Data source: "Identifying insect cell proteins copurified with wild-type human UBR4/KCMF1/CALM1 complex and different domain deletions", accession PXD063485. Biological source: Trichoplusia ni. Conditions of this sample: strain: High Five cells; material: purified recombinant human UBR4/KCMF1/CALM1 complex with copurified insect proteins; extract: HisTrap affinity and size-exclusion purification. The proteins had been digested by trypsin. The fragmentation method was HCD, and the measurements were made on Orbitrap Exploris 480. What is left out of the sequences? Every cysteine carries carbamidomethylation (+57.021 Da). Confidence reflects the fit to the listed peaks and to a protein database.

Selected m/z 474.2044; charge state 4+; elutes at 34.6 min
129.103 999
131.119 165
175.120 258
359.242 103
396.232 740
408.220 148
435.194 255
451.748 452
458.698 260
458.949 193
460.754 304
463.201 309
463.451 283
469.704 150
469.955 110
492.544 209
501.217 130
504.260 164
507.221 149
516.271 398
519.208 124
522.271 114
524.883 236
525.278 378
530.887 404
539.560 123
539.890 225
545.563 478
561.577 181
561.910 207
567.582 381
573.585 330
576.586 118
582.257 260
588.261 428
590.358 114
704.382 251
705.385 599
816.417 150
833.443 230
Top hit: MKDTDSEEEIREAFR with a calcium ion in place of two protons (+37.947 Da) (unlocalised)
P(correct): 90%
Taxon: Trichoplusia ni
Interpreted peaks: {"175.12": "y1", "396.23": "y6^2+", "451.75": "y7-H2O^2+", "460.75": "y7^2+", "469.70": "p-H2O^4+", "469.96": "p-NH3^4+", "504.26": "y4-H2O", "507.22": "y12^3+", "516.27": "y8-H2O^2+", "522.27": "y4", "524.88": "b13^3+", "525.28": "y8^2+", "545.56": "y13^3+", "588.26": "y14^3+"}